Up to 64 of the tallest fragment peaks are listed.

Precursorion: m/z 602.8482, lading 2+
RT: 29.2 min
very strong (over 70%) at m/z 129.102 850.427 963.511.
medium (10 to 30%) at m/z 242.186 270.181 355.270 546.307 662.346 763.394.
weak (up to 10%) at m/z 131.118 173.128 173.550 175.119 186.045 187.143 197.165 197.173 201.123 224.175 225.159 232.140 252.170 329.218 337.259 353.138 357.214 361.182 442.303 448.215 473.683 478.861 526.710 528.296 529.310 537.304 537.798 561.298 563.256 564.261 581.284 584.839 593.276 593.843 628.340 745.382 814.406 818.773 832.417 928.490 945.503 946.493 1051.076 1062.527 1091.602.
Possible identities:
#1 LKLSTTLSEGR [0.99]
Modifications: none
Calculated monoisotopic mass: 1203.6823 Da
Error: -0.4 ppm
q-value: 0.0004
Neutral mass: 1203.682 Da
Order not fixed by the main ion series: none
Assignments:
y1	175.119
y2	232.140
y3	361.182
y4	448.215
y5	561.298
y6	662.346
y7	763.394
y8	850.427
y9	963.511
y10	1091.602
y10²⁺	546.307
b2	242.186
b3	355.270
b4	442.303
y7-H2O	745.382
y8-H2O	832.417
y9-H2O	945.503
y10-H2O²⁺	537.304
y10-NH3²⁺	537.798
b2-H2O	224.175
b2-NH3	225.159
b3-H2O	337.259
parent-H2O²⁺	593.843
internal LS-CO	173.128
internal LS	201.123
internal KLS	329.218

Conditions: Peptides were generated by digestion with trypsin. The spectra were recorded on Orbitrap Fusion.